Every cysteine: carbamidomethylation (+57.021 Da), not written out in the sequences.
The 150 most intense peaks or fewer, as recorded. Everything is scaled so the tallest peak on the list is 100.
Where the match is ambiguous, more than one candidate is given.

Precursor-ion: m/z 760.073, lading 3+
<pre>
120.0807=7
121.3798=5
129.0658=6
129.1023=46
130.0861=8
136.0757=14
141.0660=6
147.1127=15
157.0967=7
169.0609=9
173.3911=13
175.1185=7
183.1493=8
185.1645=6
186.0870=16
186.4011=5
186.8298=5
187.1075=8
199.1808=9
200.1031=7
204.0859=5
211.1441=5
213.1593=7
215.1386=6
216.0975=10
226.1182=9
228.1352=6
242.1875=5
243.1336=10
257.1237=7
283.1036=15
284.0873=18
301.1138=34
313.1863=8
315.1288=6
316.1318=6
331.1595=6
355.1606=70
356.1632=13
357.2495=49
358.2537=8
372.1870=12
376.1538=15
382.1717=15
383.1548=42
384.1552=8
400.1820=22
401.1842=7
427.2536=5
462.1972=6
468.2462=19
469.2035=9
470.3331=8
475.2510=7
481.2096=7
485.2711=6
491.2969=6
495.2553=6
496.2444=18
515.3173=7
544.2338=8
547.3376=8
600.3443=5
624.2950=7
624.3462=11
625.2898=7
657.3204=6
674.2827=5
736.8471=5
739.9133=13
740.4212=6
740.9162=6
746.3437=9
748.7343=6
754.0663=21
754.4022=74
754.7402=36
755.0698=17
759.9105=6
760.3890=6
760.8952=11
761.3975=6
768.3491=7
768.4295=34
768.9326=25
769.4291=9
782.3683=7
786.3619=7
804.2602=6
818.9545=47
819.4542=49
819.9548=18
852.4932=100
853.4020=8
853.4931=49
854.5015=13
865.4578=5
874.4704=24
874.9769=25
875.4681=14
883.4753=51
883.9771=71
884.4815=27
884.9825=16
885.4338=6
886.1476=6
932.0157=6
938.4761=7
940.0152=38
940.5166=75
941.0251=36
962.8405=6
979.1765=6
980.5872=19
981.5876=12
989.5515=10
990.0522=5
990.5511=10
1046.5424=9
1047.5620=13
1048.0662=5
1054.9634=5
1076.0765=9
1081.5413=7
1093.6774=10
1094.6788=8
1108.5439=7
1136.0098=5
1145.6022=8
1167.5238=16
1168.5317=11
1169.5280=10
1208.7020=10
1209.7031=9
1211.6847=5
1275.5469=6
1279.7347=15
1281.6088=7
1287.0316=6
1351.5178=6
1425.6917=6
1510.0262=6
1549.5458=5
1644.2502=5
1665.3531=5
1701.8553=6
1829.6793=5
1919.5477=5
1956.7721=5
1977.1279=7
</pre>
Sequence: QGDVIETGAQADIKPGNNLPLK
Match confidence: near certain
Close rivals: none close
PTMs: none | Molecular formula: C98H164N28O34 | Calculated monoisotopic mass: 2277.1965 Da | Intensity explained: 70% | Bonds covered: 15 of 21 | Measured neutral mass: 2277.197 Da
Fragment annotation:
  147.1127 y1
  357.2495 y3
  470.3331 y4
  852.4932 y8
  980.5872 y9
  1093.6774 y10
  547.3376 y10(2+)
  1208.7020 y11
  1279.7347 y12
  739.9133 y14(2+)
  768.4295 y15(2+)
  818.9545 y16(2+)
  883.4753 y17(2+)
  940.0152 y18(2+)
  989.5515 y19(2+)
  186.0870 b2
  301.1138 b3
  400.1820 b4
  129.1023 y1-H2O
  130.0861 y1-NH3
  242.1875 y2-H2O
  874.4704 y17-H2O(2+)
  169.0609 b2-NH3
  283.1036 b3-H2O
  284.0873 b3-NH3
  382.1717 b4-H2O
  383.1548 b4-NH3
  495.2553 b5-H2O
  496.2444 b5-NH3
  624.2950 b6-H2O
  782.3683 b8-H2O
  853.4020 b9-H2O
  1167.5238 b12-H2O
  372.1870 a4
  754.0663 precursor-H2O(3+)
  754.4022 precursor-NH3(3+)
  129.0658 int. GA
  183.1493 int. LP-CO
  185.1645 int. VI-CO
  200.1031 int. AQ
  211.1441 int. LP
  213.1593 int. VI
  215.1386 int. IE-CO
  228.1352 int. NL
  243.1336 int. IE
  257.1237 int. GAQ
  315.1288 int. QAD
  358.2537 y3 M+1
  384.1552 b4-NH3 M+1
  401.1842 b4 M+1
  740.4212 y14(2+) M+1
  740.9162 y14(2+) M+2
  754.7402 precursor-NH3(3+) M+1
  755.0698 precursor-NH3(3+) M+2
  768.9326 y15(2+) M+1
  769.4291 y15(2+) M+2
  819.4542 y16(2+) M+1
  819.9548 y16(2+) M+2
  853.4931 y8 M+1
  854.5015 y8 M+2
  874.9769 y17-H2O(2+) M+1
  883.9771 y17(2+) M+1
  884.4815 y17(2+) M+2
  884.9825 y17(2+) M+3
  940.5166 y18(2+) M+1
  941.0251 y18(2+) M+2
  981.5876 y9 M+1
  990.0522 y19(2+) M+1
  990.5511 y19(2+) M+2
  1094.6788 y10 M+1
  1168.5317 b12-H2O M+1
  1169.5280 b12-H2O M+2
  1209.7031 y11 M+1

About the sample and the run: Sample details: organism: human gut microbiota; material: fecal microbes (stool). The digesting enzyme was trypsin. Mass spectrometer Orbitrap Fusion, fragmentation HCD.